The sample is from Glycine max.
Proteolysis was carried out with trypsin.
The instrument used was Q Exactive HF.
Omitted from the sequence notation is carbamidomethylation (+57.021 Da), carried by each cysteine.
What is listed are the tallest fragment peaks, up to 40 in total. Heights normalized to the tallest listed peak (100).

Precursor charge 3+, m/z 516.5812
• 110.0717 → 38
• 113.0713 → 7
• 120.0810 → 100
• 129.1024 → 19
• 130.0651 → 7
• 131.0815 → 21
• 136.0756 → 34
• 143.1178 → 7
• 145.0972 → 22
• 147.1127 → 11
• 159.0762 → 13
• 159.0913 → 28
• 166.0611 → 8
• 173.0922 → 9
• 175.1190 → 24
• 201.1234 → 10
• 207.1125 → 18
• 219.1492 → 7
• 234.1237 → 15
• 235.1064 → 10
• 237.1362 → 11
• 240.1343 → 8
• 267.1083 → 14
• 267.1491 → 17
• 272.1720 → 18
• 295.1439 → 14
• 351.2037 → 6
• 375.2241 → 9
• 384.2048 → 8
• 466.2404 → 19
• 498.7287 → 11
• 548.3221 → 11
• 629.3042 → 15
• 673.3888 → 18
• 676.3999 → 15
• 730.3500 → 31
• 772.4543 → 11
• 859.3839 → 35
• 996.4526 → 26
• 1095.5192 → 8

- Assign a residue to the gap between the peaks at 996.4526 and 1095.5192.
  Spacing 99.0666 -> valine (V), residue mass 99.0684.

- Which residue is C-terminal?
  Arginine [R].

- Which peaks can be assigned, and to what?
  175.1190 [y1], 466.2404 [y4], 629.3042 [y5], 730.3500 [y6], 996.4526 [y8], 498.7287 [y8++], 1095.5192 [y9], 159.0762 [b2], 131.0815 [a2], 207.1125 [int SF-CO], 235.1064 [int SF], 237.1362 [int VH], 267.1083 [int HE], 267.1491 [int FF-CO], 295.1439 [int FF], 384.2048 [int FVH], 110.0717 [H immonium], 120.0810 [F immonium], 136.0756 [Y immonium]

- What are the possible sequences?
  ASFFVHETYGAYR, confident